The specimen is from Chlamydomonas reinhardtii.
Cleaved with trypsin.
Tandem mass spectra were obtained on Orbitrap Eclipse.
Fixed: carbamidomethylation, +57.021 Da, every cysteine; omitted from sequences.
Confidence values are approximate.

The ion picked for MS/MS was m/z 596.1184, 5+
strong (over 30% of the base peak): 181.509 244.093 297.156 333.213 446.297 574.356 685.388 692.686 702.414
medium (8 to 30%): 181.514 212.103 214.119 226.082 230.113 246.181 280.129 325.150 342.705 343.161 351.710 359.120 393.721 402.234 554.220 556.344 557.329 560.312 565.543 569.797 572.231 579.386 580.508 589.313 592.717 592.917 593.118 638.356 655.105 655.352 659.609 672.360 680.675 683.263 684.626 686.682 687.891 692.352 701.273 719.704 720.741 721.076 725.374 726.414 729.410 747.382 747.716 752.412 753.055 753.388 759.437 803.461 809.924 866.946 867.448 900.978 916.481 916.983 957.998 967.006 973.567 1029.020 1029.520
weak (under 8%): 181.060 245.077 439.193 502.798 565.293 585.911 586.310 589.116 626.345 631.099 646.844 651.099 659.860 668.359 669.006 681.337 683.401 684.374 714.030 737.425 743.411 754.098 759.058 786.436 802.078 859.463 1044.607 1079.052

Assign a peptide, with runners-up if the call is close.
ENVNDEVEAALAKEVAHLAAVTQQLSVK
How sure: 0.99
Competing matches: none close

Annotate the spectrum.
212.103: int. TQ-H2O, 214.119: int. NV, 226.082: b_2-H2O, 230.113: int. TQ, 244.093: b_2, 245.077: int. DE, 246.181: y_2, 325.150: b_3-H2O, 333.213: y_3, 342.705: y_6-H2O 2+, 343.161: b_3, 351.710: y_6 2+, 359.120: int. NDE, 393.721: y_7-NH3 2+, 402.234: y_7 2+, 439.193: b_4-H2O, 446.297: y_4, 554.220: b_5-H2O, 556.344: y_5-H2O, 557.329: y_5-NH3, 572.231: b_5, 574.356: y_5, 592.717: parent-NH3 5+, 592.917: parent-NH3 5+ M+1, 593.118: parent-NH3 5+ M+2, 683.263: b_6-H2O, 683.401: y_13 2+, 685.388: y_6-NH3, 701.273: b_6, 702.414: y_6, 725.374: b_21 3+, 726.414: y_21 3+, 759.058: b_22 3+, 759.437: y_22 3+, 786.436: y_7-NH3, 803.461: y_7, 973.567: y_9, 1029.020: b_20-H2O 2+, 1029.520: b_20-NH3 2+, 1044.607: y_10, 1079.052: b_21-NH3 2+

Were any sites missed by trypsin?
The count is 1, after K13.

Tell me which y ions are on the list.
y2, y3, y4, y5, y6, y7, y9, y10, y13, y21 and y22.

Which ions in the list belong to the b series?
b2, b3, b5, b6, b21 and b22.

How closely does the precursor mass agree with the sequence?
Calculation gives m/z 596.1186, hence an error of -0.3 ppm.